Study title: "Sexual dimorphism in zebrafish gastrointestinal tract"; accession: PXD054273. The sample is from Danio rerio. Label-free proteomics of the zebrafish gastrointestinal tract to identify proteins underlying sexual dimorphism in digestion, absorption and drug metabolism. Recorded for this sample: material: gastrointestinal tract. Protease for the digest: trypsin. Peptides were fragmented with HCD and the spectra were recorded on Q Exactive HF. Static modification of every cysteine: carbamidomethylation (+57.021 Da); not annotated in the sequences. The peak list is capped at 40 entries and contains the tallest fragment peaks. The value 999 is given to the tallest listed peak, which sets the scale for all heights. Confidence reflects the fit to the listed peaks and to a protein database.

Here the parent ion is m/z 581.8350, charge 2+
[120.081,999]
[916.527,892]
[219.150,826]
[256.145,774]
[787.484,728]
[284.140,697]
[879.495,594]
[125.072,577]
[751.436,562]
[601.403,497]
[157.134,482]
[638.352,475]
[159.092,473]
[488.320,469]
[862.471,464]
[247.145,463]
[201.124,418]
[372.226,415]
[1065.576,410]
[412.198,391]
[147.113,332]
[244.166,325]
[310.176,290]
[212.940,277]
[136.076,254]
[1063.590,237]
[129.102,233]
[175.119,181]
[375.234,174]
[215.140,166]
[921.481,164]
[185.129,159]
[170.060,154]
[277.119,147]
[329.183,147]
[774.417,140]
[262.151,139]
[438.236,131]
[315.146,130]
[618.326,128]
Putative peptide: VFEWIIISR
How sure: very high, 99%
Other contenders: none in contention
Modified residues: none
Molecular formula: C57H87N13O13
Precursor mass error: +0.7 ppm
Explained intensity: 39%
Cleavages seen: 8 of 8
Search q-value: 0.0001
Protein match: Phosphatidylinositol-3-phosphatase SAC1-A (sacm1la, A4VCH0)
Position in protein: 204-212
Stretches of unproven order: none
Peak assignments: y1 +R 175.119 | y2 +S 262.151 | y3 +I 375.234 | y4 +I 488.320 | y5 +I 601.403 | y6 +W 787.484 | y7 +E 916.527 | y8 +F 1063.590 | b2 +VF 247.145 | a2 219.150 | F immonium 120.081 | W immonium 159.092